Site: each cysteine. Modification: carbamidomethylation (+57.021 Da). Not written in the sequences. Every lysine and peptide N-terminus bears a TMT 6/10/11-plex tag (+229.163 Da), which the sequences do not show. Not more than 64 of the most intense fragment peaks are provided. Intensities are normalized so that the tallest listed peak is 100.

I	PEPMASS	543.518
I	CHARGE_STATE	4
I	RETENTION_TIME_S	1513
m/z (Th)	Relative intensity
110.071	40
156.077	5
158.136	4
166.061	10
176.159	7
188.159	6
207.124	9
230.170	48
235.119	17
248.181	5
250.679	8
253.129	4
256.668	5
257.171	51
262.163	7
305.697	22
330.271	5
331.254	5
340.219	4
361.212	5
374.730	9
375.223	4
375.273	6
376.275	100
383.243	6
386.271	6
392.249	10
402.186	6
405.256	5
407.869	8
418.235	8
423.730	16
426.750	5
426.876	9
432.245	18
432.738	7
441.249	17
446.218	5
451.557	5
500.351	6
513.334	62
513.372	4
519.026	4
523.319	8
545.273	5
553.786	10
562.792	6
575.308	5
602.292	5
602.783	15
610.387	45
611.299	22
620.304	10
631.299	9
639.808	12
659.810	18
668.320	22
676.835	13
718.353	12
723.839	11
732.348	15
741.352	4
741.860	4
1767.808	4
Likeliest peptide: RRHS(+79.97)DENDGGQPHK (confident)
PTMs: phosphorylation on S4 | Chemical formula: C80[13C]8H142N29[15N]2O31P | Matched intensity: 64% | Protein match: Nuclear cap-binding protein subunit 1 (NCBP1, Q09161) | Location: 4-17 | Order not fixed by the main ion series: R2-H3, S4-N7, G9-Q11
Ion assignments:
110.071	imm(H)
207.124	PH-CO internal
230.170	cleaved tag
235.119	PH internal
257.171	y(2)++
305.697	y(3)++
340.219	b(3)++
361.212	y(4)-NH3++
374.730	b(4)-H3PO4++
376.275	y(1)
386.271	b(1)
402.186	b(7)+++
418.235	y(6)-NH3++
426.750	y(6)++
432.245	b(5)-H3PO4++
513.334	y(2)
519.026	precursor-H3PO4++++
553.786	b(7)-H3PO4++
610.387	y(3)
611.299	b(8)-H3PO4++
639.808	b(9)-H3PO4++
668.320	b(10)-H3PO4++
732.348	b(11)-H3PO4++

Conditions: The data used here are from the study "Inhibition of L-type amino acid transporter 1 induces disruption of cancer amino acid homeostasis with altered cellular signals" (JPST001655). In terms of species, the sample is from Homo sapiens. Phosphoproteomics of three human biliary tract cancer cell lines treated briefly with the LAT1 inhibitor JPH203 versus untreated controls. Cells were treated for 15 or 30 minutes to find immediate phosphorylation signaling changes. Experimental condition: material: biliary tract cancer cells; strain: KKU-055; time: 30 min; extract: Fe(III)-IMAC phosphopeptide enrichment. Digestion protease: trypsin. Instrument of acquisition: Q Exactive.